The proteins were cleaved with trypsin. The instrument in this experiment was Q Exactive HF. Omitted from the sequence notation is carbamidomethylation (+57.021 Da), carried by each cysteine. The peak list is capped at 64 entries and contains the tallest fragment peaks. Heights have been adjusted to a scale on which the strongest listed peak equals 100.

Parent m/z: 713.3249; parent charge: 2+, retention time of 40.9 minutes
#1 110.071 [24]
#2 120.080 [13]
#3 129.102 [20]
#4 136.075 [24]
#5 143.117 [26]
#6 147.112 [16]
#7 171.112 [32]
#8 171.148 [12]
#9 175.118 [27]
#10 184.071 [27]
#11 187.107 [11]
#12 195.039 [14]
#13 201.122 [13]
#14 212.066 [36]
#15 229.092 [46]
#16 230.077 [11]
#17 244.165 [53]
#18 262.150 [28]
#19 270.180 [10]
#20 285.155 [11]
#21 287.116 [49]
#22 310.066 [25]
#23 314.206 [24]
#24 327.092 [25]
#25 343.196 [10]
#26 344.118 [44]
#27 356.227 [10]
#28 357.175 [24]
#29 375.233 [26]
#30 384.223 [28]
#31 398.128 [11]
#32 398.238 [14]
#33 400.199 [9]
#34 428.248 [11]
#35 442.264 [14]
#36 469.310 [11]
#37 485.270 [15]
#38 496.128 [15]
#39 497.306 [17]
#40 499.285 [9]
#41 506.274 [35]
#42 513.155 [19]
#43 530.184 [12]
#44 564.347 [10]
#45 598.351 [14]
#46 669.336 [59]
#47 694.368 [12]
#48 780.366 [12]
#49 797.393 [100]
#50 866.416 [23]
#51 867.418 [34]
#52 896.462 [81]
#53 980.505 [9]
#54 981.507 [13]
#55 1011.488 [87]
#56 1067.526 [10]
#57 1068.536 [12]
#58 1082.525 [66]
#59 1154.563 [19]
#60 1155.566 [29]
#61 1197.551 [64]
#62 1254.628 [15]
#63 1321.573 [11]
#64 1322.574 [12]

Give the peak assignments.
{"imm. Y": 136.075, "y1": 175.118, "internal LS": 201.122, "b2-NH3": 212.066, "b2": 229.092, "internal ND": 230.077, "y2": 262.150, "b3-NH3": 327.092, "b3": 344.118, "y3": 375.233, "b4-NH3": 398.128, "y4": 506.274, "b5-NH3": 513.155, "b5": 530.184, "y5": 669.336, "y6-NH3": 780.366, "y6": 797.393, "y7": 896.462, "y8": 1011.488, "y9": 1082.525, "y10": 1197.551}

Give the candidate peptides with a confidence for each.
NNDADVQYMLSR
Confidence: 0.99